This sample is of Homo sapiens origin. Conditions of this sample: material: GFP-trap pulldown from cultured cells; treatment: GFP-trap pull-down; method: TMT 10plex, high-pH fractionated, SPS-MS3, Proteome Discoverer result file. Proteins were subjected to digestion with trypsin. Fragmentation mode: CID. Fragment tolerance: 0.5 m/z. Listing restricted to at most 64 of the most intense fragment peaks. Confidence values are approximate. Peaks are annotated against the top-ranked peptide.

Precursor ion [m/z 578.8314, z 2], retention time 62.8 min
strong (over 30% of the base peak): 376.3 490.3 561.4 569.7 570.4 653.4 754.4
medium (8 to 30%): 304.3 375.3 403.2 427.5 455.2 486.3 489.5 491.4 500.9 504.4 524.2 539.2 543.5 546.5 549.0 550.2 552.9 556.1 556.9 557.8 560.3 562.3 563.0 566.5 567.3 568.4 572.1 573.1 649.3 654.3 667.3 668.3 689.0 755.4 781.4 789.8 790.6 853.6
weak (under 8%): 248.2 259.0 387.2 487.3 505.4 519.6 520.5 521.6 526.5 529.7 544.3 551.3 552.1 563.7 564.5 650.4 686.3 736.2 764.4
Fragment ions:
mz,ion
376.3,y1
490.3,y2
653.4,y3
754.4,y4
853.6,y5
427.5,y5^2
500.9,y6^2
304.3,b3
403.2,b4
504.4,b5
667.3,b6
781.4,b7
486.3,b5-H2O
649.3,b6-H2O
764.4,b7-NH3
569.7,prec-H2O^2
491.4,y2 isotope
650.4,b6-H2O isotope
654.3,y3 isotope
668.3,b6 isotope
755.4,y4 isotope
Best match: VGFVTYNK[+229.1629] 0.99
PTMs: a TMT 6/10/11-plex tag on K8 | Molecular formula: C52[13C]4H86N11[15N]O14 | Theoretical neutral mass: 1155.6491 Da | Precursor error: -0.7 ppm | Share of listed intensity explained: 51% | Backbone bonds with an ion: 6 of 7 | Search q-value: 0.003 | Protein: Protein transport protein Sec24C (SEC24C, P53992) | Residues: 547-554 | Measured neutral mass: 1155.648 Da | Stretches of unproven order: V1-G2